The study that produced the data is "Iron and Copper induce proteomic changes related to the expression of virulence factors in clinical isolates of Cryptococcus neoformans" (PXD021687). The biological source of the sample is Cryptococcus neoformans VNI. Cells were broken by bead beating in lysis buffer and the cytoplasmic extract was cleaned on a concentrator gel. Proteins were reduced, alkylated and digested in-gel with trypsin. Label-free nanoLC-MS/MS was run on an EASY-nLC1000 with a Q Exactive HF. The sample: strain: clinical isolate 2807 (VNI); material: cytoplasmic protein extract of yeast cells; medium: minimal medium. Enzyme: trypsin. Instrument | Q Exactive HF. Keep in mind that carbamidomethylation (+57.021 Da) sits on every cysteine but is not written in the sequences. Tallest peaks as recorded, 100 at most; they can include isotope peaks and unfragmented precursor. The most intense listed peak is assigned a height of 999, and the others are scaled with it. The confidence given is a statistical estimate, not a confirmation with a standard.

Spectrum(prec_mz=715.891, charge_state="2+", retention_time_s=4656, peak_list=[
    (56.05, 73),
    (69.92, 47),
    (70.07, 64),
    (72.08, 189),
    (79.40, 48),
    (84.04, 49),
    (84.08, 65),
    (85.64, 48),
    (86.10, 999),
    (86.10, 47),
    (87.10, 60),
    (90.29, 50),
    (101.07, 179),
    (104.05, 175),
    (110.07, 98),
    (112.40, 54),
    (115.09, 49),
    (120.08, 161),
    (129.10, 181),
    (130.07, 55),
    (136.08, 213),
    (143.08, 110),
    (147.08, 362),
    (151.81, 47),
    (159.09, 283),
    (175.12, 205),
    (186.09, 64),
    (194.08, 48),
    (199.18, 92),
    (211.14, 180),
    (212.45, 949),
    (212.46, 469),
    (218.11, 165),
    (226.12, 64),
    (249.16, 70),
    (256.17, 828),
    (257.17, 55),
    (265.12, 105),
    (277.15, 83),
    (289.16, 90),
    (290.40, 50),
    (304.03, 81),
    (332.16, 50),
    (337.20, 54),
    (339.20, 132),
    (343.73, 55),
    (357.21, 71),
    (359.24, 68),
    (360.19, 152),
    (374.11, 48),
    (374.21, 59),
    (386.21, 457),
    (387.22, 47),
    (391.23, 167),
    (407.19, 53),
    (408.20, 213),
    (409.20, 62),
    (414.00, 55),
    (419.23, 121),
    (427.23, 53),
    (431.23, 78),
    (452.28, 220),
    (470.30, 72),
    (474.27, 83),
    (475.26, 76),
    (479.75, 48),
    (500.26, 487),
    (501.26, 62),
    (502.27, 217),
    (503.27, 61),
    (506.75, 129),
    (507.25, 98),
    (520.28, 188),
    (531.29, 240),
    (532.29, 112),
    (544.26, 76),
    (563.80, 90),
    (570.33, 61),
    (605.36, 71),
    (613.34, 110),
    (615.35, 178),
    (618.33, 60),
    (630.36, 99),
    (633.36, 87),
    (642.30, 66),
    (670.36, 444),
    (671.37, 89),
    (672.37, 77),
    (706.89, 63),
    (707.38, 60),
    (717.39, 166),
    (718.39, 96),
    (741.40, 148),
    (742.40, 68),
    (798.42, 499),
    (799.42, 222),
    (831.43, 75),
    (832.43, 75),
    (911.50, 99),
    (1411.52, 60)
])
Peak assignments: 175.12 (y(1)+ +R), 289.16 (y(2)+ +N), 386.21 (y(3)+ +P), 500.26 (y(4)+ +N), 613.34 (y(5)+ +I), 670.36 (y(6)+ +G), 741.40 (y(7)+ +A), 798.42 (y(8)+ +G), 911.50 (y(9)+ +L), 143.08 (b(2)+ +AA), 256.17 (b(3)+ +L), 419.23 (b(4)+ +Y), 520.28 (b(5)+ +T), 633.36 (b(6)+ +L), 502.27 (b(5)-H2O+), 615.35 (b(6)-H2O+), 115.09 (a(2)+), 391.23 (a(4)+), 605.36 (a(6)+), 706.89 (parent-H2O++), 186.09 (internal-GAG), 249.16 (internal-LY-CO), 265.12 (internal-YT), 277.15 (internal-LY), 70.07 (imm P), 86.10 (imm L/I), 136.08 (imm Y), 87.10 (imm L/I 13C), 257.17 (b(3)+ 13C), 387.22 (y(3)+ 13C), 501.26 (y(4)+ 13C), 503.27 (b(5)-H2O+ 13C), 671.37 (y(6)+ 13C), 672.37 (y(6)+ 13C2), 707.38 (parent-H2O++ 13C), 742.40 (y(7)+ 13C), 799.42 (y(8)+ 13C)
Hits:
1) AALYTLGAGINPNR [confident]
Formula: C63H103N19O19; Explained intensity: 48%; Species: Cryptococcus neoformans; Observed mass: 1429.767 Da
Likely also present: KAHYAQGQQLWNSVGDALR (3+, m/z 714.70): 337.20 (b(3)+), 359.24 (y(3)+), 531.29 (y(5)+), 630.36 (y(6)+), 717.39 (y(7)+), 831.43 (y(8)+)